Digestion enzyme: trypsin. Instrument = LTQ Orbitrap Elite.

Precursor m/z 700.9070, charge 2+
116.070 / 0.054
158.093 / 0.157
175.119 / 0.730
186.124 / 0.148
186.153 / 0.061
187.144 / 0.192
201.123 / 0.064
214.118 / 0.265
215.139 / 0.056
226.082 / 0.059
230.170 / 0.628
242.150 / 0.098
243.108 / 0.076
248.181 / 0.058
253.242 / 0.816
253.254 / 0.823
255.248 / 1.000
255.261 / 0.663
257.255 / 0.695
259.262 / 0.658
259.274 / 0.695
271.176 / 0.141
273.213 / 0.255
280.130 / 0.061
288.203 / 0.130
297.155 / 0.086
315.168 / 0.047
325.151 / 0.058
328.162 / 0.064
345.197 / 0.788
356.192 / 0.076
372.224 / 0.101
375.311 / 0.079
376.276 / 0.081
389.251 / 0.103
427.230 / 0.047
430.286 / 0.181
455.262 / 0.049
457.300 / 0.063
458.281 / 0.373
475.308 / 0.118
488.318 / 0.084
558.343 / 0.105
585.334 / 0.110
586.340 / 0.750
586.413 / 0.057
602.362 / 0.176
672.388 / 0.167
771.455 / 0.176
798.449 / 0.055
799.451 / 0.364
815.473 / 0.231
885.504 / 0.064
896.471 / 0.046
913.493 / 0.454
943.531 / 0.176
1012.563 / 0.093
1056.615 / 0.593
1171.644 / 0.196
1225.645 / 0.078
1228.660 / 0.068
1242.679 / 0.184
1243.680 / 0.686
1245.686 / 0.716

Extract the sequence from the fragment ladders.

A precursor at m/z 700.9070 with charge 2+ means a neutral mass of 1399.799 Da.

y series (read from the C-terminus; start 19.018, water plus a proton):
y1 175.119: +156.101 = R
y2 288.203: +113.084 = L/I
y3 389.251: +101.048 = T
y4 488.318: +99.067 = V
y5 602.362: +114.044 = N
y7 815.473: +213.111 = possibly G + R, or N + V (order not shown)
y8 943.531: +128.058 = Q
y9 1056.615: +113.084 = L/I
Last y -> MH+ (whole peptide): 344.19 = D with the terminal +229.16

b ladder, starting at 1.007 for a proton, read from the N-terminus:
b1 345.197: +344.190 = D with the terminal +229.16
b2 458.281: +113.084 = L/I
b3 586.340: +128.059 = Q
b5 799.451: +213.111 = possibly G + R, or N + V (order not shown)
b6 913.493: +114.042 = N
b7 1012.563: +99.070 = V
Delta mass, final b ion to full peptide (MH+ minus water): 370.23 = an unassigned stretch

The steps fix [+229.1629]-DLQ<213.111>NVTLR, where a mass stands for residues that they leave open. L stands for leucine or isoleucine, which have the same mass.

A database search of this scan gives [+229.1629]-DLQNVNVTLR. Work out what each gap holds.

213.111 = NV (calculated 213.111)
Calculated mass 1399.799 Da; observed 1399.799 Da.

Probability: 99%
Fragment ions:
- 345.197: b1+
- 586.340: b3+
- 175.119: y1+
- 230.170: intact tag
- 1056.615: y9+
- 913.493: b6+
- 458.281: b2+
- 799.451: b5+
- 815.473: y7+
- 430.286: a2+
- 771.455: a5+
- 602.362: y5+
- 943.531: y8+
- 158.093: y1-NH3+
- 271.176: y2-NH3+
- 288.203: y2+
- 585.334: y5-NH3+
- 558.343: a3+
- 389.251: y3+
- 372.224: y3-NH3+
- 1012.563: b7+
- 297.155: internal NVT-H2O
- 488.318: y4+
- 356.192: internal LQN
- 885.504: a6+
- 328.162: internal NVN
- 798.449: y7-NH3+
- 455.262: internal LQNV
- 315.168: internal NVT
- 427.230: internal NVNV
- 896.471: b6-NH3+